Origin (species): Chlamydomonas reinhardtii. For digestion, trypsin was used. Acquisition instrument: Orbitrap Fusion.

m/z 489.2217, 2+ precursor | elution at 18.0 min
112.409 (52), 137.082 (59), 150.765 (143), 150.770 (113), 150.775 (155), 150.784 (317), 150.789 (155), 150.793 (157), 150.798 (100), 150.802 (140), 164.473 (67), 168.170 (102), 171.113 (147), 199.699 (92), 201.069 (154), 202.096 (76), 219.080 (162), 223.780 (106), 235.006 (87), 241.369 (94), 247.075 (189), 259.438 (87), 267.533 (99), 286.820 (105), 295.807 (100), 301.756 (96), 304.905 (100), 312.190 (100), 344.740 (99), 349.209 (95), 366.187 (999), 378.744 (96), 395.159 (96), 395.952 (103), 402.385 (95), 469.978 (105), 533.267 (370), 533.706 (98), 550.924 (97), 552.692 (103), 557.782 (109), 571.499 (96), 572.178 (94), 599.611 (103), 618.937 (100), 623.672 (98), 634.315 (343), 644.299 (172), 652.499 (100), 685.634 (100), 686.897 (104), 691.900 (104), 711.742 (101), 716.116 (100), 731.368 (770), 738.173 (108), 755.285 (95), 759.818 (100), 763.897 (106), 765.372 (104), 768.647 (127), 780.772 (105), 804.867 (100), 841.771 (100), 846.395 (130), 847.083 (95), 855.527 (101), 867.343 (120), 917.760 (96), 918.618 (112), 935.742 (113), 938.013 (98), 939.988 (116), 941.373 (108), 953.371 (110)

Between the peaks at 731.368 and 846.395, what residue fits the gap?
Peak-to-peak difference 115.027; matches aspartate (D), residue mass 115.027.

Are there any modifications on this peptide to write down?
No modification to report.

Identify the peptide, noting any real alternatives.
1) MDPTTQER, secure, 98%

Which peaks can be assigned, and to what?
a2+ = 219.08 | b2+ = 247.08 | y6++ = 366.19 | y4+ = 533.27 | y5+ = 634.32 | y6+ = 731.37 | y7+ = 846.40

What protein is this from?
K Homology domain-containing protein (CHLRE_16g672750v5, A8J3F8), residues 292 to 299.

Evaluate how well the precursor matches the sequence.
The theoretical m/z is 489.2215, which gives an error of +0.5 ppm.

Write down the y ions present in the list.
y4, y5, y6 and y7.

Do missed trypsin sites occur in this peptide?
There are none.